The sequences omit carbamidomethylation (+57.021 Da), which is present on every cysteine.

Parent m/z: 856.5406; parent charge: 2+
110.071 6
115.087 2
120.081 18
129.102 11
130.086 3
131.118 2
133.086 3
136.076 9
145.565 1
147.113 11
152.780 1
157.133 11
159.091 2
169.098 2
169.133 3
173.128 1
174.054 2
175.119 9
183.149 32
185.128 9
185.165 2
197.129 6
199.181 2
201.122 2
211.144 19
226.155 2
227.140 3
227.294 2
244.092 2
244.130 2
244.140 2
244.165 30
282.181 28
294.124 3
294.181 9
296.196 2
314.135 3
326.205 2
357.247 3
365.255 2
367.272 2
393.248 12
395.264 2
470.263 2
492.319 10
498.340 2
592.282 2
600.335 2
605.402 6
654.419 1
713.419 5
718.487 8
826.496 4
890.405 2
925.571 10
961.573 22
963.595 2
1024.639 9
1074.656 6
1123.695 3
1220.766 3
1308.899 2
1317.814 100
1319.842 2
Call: ALPLPPVVVLLQDLPK
Match probability: 99%
Formula: C83H142N18O20
Monoisotopic mass: 1711.0648 Da
Precursor mass error: +1.1 ppm
Explained intensity: 73%
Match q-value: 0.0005
Neutral mass: 1711.067 Da
Fragment ions:
110.071 6 n/a
115.087 2 n/a
120.081 18 n/a
129.102 11 y1-H2O
130.086 3 y1-NH3
131.118 2 n/a
133.086 3 n/a
136.076 9 n/a
145.565 1 n/a
147.113 11 y1
152.780 1 n/a
157.133 11 a2
159.091 2 n/a
169.098 2 n/a
169.133 3 int. PV-CO
173.128 1 n/a
174.054 2 n/a
175.119 9 n/a
183.149 32 int. LP-CO
185.128 9 b2
185.165 2 n/a
197.129 6 int. PV
199.181 2 n/a
201.122 2 n/a
211.144 19 int. LP
226.155 2 y2-H2O
227.140 3 y2-NH3
227.294 2 n/a
244.092 2 int. QD
244.130 2 n/a
244.140 2 n/a
244.165 30 y2
282.181 28 b3
294.124 3 n/a
294.181 9 int. PPV
296.196 2 int. PVV
314.135 3 n/a
326.205 2 n/a
357.247 3 y3
365.255 2 n/a
367.272 2 a4
393.248 12 int. PPVV
395.264 2 b4
470.263 2 int. LLQD
492.319 10 b5
498.340 2 n/a
592.282 2 n/a
600.335 2 y5
605.402 6 int. PPVVVL
654.419 1 n/a
713.419 5 y6
718.487 8 n/a
826.496 4 y7
890.405 2 n/a
925.571 10 y8
961.573 22 n/a
963.595 2 n/a
1024.639 9 y9
1074.656 6 n/a
1123.695 3 n/a
1220.766 3 y11
1308.899 2 n/a
1317.814 100 y12
1319.842 2 n/a

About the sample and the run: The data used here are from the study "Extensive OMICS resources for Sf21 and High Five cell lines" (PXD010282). Organisms in this study: Spodoptera frugiperda and Trichoplusia ni. Sample conditions: strain: Sf21; material: cells; extract: tryptic peptides, high pH reversed-phase prefractionated; method: MaxQuant Andromeda peak list, HCD FTMS. The sample was digested using trypsin. Note that fragments of known charge are reported as if singly charged.